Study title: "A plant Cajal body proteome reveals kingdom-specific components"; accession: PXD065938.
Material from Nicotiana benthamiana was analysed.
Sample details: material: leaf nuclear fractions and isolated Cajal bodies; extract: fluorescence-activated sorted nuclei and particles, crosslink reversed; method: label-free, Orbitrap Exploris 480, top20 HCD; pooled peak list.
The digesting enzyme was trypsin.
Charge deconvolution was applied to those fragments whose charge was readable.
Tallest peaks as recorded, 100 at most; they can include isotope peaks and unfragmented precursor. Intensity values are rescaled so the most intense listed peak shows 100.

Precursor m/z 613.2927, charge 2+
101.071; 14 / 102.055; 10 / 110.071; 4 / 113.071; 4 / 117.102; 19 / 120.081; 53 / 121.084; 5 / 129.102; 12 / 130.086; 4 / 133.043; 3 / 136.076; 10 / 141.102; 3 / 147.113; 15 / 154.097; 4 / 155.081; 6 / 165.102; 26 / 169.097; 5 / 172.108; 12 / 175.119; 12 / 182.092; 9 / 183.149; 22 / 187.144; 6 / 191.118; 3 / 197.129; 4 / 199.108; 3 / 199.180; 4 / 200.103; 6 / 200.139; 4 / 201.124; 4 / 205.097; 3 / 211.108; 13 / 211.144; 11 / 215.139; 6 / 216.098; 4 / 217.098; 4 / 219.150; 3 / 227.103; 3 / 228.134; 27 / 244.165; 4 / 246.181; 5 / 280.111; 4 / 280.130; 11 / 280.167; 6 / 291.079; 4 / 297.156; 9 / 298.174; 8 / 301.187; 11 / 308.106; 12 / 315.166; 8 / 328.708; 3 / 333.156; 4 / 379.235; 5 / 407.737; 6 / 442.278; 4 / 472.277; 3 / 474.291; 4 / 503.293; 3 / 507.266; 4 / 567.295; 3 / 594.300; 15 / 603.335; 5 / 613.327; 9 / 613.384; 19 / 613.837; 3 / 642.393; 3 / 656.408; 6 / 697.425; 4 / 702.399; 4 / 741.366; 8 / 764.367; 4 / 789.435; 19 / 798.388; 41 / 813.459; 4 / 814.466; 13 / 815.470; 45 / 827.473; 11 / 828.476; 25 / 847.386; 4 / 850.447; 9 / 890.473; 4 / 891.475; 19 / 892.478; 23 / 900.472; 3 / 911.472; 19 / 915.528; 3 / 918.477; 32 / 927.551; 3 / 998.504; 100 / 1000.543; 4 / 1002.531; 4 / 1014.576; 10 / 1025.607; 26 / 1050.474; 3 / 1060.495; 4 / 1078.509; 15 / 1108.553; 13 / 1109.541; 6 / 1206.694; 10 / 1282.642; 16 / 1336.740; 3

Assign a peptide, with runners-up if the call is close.
FC(cam)ESVEDIVK
Certainty: almost certain, 99%

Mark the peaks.
147.113 y1 +K, 246.181 y2 +V, 474.291 y4 +DI, 603.335 y5 +E, 702.399 y6 +V, 789.435 y7 +S, 918.477 y8 +E, 1078.509 y9 +C(cam), 308.106 b2 +FC(cam), 129.102 y1-H2O, 130.086 y1-NH3, 900.472 y8-H2O, 1060.495 y9-H2O, 280.111 a2, 102.055 imm(E), 120.081 imm(F), 133.043 imm(C(cam)), 121.084 imm(F) M+1

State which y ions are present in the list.
y1, y2, y4, y5, y6, y7, y8 and y9.

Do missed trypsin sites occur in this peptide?
None were missed.